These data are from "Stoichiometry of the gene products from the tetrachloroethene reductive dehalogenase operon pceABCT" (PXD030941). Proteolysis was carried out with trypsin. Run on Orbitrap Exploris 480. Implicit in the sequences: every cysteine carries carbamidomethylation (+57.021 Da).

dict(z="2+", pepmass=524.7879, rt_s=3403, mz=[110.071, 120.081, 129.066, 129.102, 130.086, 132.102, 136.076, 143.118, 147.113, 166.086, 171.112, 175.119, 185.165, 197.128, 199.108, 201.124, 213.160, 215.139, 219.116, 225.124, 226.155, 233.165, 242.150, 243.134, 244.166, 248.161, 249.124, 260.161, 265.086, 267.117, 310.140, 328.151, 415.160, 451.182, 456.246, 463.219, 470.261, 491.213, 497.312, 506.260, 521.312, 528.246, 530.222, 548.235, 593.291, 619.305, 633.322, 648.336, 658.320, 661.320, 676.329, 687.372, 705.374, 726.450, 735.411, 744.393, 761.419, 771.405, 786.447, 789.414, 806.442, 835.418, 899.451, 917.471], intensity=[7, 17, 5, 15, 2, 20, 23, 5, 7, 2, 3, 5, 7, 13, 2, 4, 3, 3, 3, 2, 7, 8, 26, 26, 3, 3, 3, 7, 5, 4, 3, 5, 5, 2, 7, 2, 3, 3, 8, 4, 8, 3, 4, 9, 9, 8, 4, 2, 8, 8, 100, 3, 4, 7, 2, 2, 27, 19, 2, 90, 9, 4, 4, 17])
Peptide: KPTEYGIQL
Probability correct: 0.99
Chemical formula: C48H77N11O15; Monoisotopic mass: 1047.5601 Da; Mass error: +1.1 ppm; Explained intensity: 68%; Neutral mass: 1047.561 Da; Specificity: one end was not made by the enzyme
Assignments: [(676.329, "b6"), (789.414, "b7"), (761.419, "a7"), (242.150, "y2-H2O"), (243.134, "y2-NH3"), (136.076, "Imm-Y"), (132.102, "y1"), (771.405, "b7-H2O"), (917.471, "b8"), (548.235, "internal PTEYG"), (619.305, "b5"), (661.320, "internal PTEYGI"), (658.320, "b6-H2O"), (226.155, "b2"), (260.161, "y2"), (456.246, "b4"), (328.151, "internal PTE"), (143.118, "internal GI-CO"), (171.112, "internal GI"), (491.213, "internal PTEY"), (310.140, "internal PTE-H2O"), (463.219, "internal EYGI"), (648.336, "a6"), (199.108, "internal PT"), (451.182, "internal TEYG")]